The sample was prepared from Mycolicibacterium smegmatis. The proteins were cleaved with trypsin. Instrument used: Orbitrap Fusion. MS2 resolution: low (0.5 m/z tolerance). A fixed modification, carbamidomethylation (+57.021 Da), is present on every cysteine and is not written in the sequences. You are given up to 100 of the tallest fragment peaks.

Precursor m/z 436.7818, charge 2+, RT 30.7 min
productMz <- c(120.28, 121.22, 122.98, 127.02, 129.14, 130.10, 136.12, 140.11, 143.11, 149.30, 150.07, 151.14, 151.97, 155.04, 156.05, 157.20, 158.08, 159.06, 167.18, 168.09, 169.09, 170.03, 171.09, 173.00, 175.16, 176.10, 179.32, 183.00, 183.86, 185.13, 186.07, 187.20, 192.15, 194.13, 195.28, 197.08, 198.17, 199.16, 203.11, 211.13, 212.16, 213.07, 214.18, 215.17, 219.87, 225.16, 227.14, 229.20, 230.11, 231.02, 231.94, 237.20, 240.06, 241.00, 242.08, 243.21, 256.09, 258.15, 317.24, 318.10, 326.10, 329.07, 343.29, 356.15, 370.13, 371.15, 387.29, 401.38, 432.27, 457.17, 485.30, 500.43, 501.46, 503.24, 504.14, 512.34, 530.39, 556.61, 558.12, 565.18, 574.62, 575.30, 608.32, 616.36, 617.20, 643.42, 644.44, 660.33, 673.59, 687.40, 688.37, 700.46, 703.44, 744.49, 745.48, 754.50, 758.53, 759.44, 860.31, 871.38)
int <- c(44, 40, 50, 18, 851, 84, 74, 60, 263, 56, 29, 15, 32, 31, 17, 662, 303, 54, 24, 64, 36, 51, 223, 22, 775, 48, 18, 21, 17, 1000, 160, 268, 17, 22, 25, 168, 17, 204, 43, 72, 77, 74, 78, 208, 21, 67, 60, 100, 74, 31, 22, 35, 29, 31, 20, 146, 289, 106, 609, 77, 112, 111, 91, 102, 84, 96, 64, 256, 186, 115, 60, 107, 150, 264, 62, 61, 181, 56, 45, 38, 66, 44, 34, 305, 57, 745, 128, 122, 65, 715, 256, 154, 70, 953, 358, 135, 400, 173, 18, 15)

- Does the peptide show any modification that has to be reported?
  Negative.

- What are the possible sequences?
  KTLELLR
Posterior probability: 99%

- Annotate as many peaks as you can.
  y1-18 (157.20), y1 (175.16), b2-18 (212.16), b3 (343.29), y3 (401.38), y4-18 (512.34), y4 (530.39), y5 (643.42), y5 iso1 (644.44), y6 (744.49), y6 iso1 (745.48)

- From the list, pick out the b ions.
  b3.